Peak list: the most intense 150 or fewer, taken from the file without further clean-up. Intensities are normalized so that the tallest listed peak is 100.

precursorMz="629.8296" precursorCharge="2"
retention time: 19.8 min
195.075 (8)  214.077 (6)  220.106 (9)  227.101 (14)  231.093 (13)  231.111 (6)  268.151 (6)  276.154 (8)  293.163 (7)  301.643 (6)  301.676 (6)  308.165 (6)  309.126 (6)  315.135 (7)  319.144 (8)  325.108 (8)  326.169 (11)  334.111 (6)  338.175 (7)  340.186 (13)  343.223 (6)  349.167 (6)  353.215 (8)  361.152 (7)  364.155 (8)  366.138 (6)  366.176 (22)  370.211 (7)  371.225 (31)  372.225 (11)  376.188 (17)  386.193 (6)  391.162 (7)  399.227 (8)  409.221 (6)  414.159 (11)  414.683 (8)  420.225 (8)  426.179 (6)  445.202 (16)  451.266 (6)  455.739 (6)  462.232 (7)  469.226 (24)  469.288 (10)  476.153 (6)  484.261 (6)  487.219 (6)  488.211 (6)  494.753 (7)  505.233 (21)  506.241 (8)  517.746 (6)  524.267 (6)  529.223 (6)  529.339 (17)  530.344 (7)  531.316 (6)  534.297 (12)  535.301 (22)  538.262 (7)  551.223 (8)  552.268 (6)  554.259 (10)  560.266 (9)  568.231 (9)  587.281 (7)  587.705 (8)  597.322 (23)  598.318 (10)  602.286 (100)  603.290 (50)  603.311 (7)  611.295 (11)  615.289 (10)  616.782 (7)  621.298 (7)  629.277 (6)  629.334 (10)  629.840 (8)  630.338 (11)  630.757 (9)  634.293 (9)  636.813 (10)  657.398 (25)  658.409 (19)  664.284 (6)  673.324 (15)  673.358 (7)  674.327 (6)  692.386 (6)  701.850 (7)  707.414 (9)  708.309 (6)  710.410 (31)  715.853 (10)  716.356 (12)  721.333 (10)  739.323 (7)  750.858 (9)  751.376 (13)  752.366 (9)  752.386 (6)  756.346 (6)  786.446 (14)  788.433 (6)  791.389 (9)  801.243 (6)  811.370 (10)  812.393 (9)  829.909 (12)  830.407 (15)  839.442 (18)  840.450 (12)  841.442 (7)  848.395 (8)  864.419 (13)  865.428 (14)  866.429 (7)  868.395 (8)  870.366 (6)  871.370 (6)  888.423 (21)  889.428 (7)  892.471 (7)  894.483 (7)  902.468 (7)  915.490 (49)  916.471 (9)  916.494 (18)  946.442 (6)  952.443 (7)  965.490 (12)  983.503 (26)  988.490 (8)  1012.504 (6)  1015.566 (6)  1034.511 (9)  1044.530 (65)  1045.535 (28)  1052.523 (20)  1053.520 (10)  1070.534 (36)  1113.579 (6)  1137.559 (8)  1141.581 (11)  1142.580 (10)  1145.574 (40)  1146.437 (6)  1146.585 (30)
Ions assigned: y4 529.339 | y5 657.398 | y6 786.446 | y7 915.490 | y8 1044.530 | y9 1145.574 | y3-17 399.227 | b3-18 326.169 | y4+i 530.344 | y7+i 916.494 | y8+i 1045.535 | y9+i 1146.585
Peptide: ITEEEQLQLR
Confidence: 99%
PTMs: none
Molecular formula: C53H91N15O20
Monoisotopic mass: 1257.6565 Da
Mass error: -9.4 ppm
Intensity explained: 18%
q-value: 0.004
Source protein: Phosphatidylinositol 4,5-bisphosphate 3-kinase catalytic subunit delta isoform (Pik3cd, Q3T9Y0)
Organism: Mus musculus
Order not shown by the fragments: L7-R10
Further peaks fit a co-eluting peptide: VHELKEHNGQVTGIDWAPESNR/4 at m/z 629.81, with b3 366.176 | y4 505.233 | y5 602.286 | y6 673.324

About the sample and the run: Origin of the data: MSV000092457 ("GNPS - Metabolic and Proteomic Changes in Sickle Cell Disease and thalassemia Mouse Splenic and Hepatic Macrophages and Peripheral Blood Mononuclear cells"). The sample derives from Mus musculus. Conditions of this sample: material: spleen macrophages; health: beta-thalassemia; genotype: Hbbth3/+ (heterozygous beta1/beta2 globin deletion). Proteolysis: trypsin. Spectra were acquired on timsTOF Pro 2.